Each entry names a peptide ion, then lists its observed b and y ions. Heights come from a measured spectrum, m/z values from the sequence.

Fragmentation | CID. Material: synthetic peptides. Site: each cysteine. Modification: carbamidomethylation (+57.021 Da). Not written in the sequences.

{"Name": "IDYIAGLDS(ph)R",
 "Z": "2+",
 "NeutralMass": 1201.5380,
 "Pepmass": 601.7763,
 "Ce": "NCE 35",
 "mz_array": [175.119, 229.118, 314.129, 342.117, 349.647, 392.182, 406.189, 457.144, 487.721, 505.266, 545.234, 570.228, 576.303, 627.250, 633.324, 698.287, 746.408, 811.371, 861.435, 974.434, 1028.434, 1089.461],
 "intensity_array": [100, 160, 170, 260, 90, 440, 40, 160, 330, 320, 1000, 470, 510, 820, 100, 910, 130, 220, 90, 290, 40, 50],
 "label": ["y1", "b2", "y5(2+)", "y2", "y6(2+)", "b3", "y7(2+)", "y3", "y8(2+)", "b4", "y9(2+)", "y4", "b5", "y5", "b6", "y6", "b7", "y7", "b8", "y8", "b9", "y9"]}

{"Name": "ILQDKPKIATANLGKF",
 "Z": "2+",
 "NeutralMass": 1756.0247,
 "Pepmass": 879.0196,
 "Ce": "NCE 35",
 "mz_array": [294.181, 351.203, 355.234, 411.229, 464.287, 468.797, 470.261, 504.316, 578.330, 580.345, 590.358, 598.356, 644.393, 647.380, 649.367, 695.409, 701.906, 703.922, 732.433, 750.414, 765.936, 796.480, 821.452, 822.478, 823.504, 934.536, 936.588, 1007.625, 1062.631, 1108.672, 1159.683, 1179.710, 1287.778, 1293.753, 1402.805, 1406.837, 1463.858, 1530.864],
 "intensity_array": [23, 57, 57, 34, 34, 23, 136, 23, 45, 45, 11, 57, 159, 57, 45, 45, 102, 45, 182, 91, 68, 1000, 227, 170, 68, 68, 114, 136, 34, 57, 580, 114, 170, 91, 205, 102, 91, 23],
 "label": ["y2", "y3", "b3", "y8(2+)", "y4", "b8(2+)", "b4", "b9(2+)", "y5", "y11(2+)", "b11(2+)", "b5", "y12(2+)", "b12(2+)", "y6", "b6", "y13(2+)", "b13(2+)", "b14(2+)", "y7", "y14(2+)", "b15(2+)", "y8", "y15(2+)", "b7", "y9", "b8", "b9", "y10", "b10", "y11", "b11", "y12", "b12", "y13", "b13", "b14", "y14"]}

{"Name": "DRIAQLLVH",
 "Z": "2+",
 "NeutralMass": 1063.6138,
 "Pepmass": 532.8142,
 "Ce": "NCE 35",
 "mz_array": [156.077, 255.145, 272.135, 340.708, 349.203, 368.229, 385.219, 397.250, 405.745, 455.279, 456.257, 475.301, 481.313, 584.315, 609.372, 680.409, 697.399, 793.493, 810.483, 909.552],
 "intensity_array": [120, 150, 20, 10, 40, 40, 20, 20, 30, 40, 30, 410, 50, 70, 20, 30, 170, 30, 420, 1000],
 "label": ["y1", "y2", "b2", "y6(2+)", "b6(2+)", "y3", "b3", "y7(2+)", "b7(2+)", "b8(2+)", "b4", "y8(2+)", "y4", "b5", "y5", "y6", "b6", "y7", "b7", "b8"]}